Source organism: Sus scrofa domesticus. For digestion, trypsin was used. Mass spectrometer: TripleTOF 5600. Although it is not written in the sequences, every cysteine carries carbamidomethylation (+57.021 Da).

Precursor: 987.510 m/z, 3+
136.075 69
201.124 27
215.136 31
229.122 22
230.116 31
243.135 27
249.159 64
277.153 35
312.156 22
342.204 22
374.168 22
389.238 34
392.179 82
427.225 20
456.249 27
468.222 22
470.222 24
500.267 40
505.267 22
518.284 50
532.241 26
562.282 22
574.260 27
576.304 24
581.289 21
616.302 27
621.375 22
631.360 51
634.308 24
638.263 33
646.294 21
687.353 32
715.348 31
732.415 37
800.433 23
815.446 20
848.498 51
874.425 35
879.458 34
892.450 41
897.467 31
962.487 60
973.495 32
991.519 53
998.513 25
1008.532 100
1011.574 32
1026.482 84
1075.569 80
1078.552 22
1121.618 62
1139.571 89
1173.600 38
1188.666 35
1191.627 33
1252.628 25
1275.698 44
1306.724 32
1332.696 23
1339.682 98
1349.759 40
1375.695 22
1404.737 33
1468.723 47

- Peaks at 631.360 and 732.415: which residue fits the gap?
  Gap: 101.055 | Match: threonine (T) | Residue mass: 101.048

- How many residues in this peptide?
  A total of 26 residues.

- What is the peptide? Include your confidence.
  1) YLDLGTTQVSLTTVESILM(+15.99)M(+15.99)TLELEK (confidence 99%)

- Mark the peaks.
  389.238 [y3], 518.284 [y4], 631.360 [y5], 732.415 [y6], 879.458 [y7], 1026.482 [y8], 1139.571 [y9], 1252.628 [y10], 1339.682 [y11], 1468.723 [y12], 277.153 [b2], 392.179 [b3], 505.267 [b4], 562.282 [b5], 892.450 [b8], 991.519 [b9], 1078.552 [b10], 1191.627 [b11], 500.267 [y4-H2O], 815.446 [y7-CH4SO], 962.487 [y8-CH4SO], 1075.569 [y9-CH4SO], 1404.737 [y12-CH4SO], 374.168 [b3-H2O], 874.425 [b8-H2O], 973.495 [b9-H2O], 1173.600 [b11-H2O], 1375.695 [b13-H2O], 249.159 [a2], 201.124 [internal SL], 230.116 [internal TQ], 243.135 [internal LE], 342.204 [internal LDL], 136.075 [immonium Y]

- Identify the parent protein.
  Leucine-rich repeat-containing protein 37A (A0A480VF63), residues 1329 to 1354 (other genes whose proteins hold it: 14).

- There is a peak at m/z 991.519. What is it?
  What appears at m/z 991.519 is b9, namely the first 9 residues (YLDLGTTQV), charge 1+.

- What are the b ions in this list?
  b2, b3, b4, b5, b8, b9, b10 and b11.